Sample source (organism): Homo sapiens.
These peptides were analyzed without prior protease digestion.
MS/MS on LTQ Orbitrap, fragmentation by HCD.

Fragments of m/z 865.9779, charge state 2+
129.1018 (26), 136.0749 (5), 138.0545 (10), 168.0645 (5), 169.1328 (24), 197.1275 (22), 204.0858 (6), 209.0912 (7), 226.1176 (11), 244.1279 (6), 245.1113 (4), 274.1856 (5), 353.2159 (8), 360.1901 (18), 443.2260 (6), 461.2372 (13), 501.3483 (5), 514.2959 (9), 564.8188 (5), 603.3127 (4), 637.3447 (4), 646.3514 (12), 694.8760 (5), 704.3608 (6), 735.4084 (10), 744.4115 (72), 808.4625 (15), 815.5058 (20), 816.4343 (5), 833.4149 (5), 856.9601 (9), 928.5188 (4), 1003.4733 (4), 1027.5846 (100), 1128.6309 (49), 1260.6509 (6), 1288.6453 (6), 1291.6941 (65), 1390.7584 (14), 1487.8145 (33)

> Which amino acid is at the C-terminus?
The residue is valine (V).

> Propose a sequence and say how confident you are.
DKPVYTPDQSVKVRV (confidence 0.99)

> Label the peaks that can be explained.
m/z 136.0749: Y immonium
m/z 169.1328: internal PV-CO
m/z 197.1275: internal PV
m/z 226.1176: b2-H2O
m/z 244.1279: b2
m/z 274.1856: y2
m/z 360.1901: internal PVY
m/z 461.2372: internal PVYT
m/z 501.3483: y4
m/z 514.2959: y9++
m/z 564.8188: y10++
m/z 603.3127: b5
m/z 637.3447: y11-H2O++
m/z 646.3514: y11++
m/z 704.3608: b6
m/z 735.4084: y13-H2O++
m/z 744.4115: y13++
m/z 808.4625: y14++
m/z 815.5058: y7
m/z 856.9601: parent-H2O++
m/z 1027.5846: y9
m/z 1128.6309: y10
m/z 1291.6941: y11
m/z 1390.7584: y12
m/z 1487.8145: y13

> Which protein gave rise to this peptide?
Complement C5 (C5, P01031), residues 131 to 145.

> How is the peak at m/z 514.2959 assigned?
The peak at m/z 514.2959 belongs to y9++, i.e. the last 9 residues (PDQSVKVRV), charge 2+.

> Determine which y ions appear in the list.
y2, y4, y7, y9, y10, y11, y12, y13 and y14.